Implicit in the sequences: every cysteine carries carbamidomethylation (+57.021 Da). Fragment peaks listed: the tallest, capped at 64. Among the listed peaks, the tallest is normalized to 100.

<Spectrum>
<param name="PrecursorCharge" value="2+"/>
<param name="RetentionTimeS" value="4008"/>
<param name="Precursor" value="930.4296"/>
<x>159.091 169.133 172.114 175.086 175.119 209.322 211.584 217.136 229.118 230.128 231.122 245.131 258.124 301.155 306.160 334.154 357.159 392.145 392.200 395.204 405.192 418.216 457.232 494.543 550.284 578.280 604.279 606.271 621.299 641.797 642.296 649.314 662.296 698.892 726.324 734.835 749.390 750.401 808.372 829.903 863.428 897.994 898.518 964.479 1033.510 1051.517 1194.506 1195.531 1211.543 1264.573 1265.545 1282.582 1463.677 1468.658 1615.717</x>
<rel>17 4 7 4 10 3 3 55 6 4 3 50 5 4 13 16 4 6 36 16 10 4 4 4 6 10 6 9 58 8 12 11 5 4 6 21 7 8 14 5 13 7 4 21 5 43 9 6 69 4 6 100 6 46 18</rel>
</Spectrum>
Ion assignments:
y1 +R: 175.119
y3 +GY: 395.204
y5 +PE: 621.299
y6 +K: 749.390
y7 +N: 863.428
y8 +T: 964.479
y9 +S: 1051.517
y10 +C: 1211.543
y10^2: 606.271
y11 +A: 1282.582
y11^2: 641.797
y12 +W: 1468.658
y12^2: 734.835
y13 +F: 1615.717
y13^2: 808.372
b2 +ML: 245.131
b3 +F: 392.200
b4 +W: 578.280
b5 +A: 649.314
y5-NH3: 604.279
y9-H2O: 1033.510
y10-NH3: 1194.506
y11-H2O: 1264.573
y11-NH3: 1265.545
y12-NH3^2: 726.324
a2: 217.136
a4: 550.284
internal-WA-CO: 230.128
internal-WA: 258.124
internal-FW-CO: 306.160
internal-FW: 334.154
internal-FWA: 405.192
W immonium: 159.091
y11^2+i: 642.296
Candidate: MLFWACSTNKPEGYR
Assignment confidence: almost certain
Formula: C83H122N22O23S2
Precursor mass error: -2.6 ppm
Intensity explained: 88%
Bonds covered: 11 of 14
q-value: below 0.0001
Protein's organism: Homo sapiens

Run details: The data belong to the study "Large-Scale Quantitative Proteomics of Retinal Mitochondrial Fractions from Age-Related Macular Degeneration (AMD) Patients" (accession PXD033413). The specimen is from Homo sapiens. Experimental condition: material: retinal pigment epithelium, organelle-enriched fraction; clinical group: early AMD (Minnesota Grading System stage 2). The protease used was trypsin. Acquired on Orbitrap Fusion Lumos.